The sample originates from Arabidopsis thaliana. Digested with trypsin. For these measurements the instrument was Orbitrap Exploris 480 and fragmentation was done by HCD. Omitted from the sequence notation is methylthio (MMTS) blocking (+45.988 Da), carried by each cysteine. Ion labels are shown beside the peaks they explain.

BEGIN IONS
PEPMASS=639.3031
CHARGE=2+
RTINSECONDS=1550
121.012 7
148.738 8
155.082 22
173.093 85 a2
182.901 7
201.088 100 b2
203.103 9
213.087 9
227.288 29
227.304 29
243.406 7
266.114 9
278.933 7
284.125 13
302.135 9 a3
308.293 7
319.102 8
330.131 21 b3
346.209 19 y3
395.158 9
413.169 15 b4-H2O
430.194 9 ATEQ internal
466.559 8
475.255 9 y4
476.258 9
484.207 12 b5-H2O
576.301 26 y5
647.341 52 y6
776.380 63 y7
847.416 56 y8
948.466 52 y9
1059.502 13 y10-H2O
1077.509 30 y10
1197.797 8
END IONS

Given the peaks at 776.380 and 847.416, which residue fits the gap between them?
The gap amounts to 71.036; the matching residue is alanine (A) at residue mass 71.037.

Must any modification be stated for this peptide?
No.

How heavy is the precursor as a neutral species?
A neutral mass of 1276.592 Da follows from (m/z − 1.00728) × 2.

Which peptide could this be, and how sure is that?
1. AEETAEATEQAK: 0.90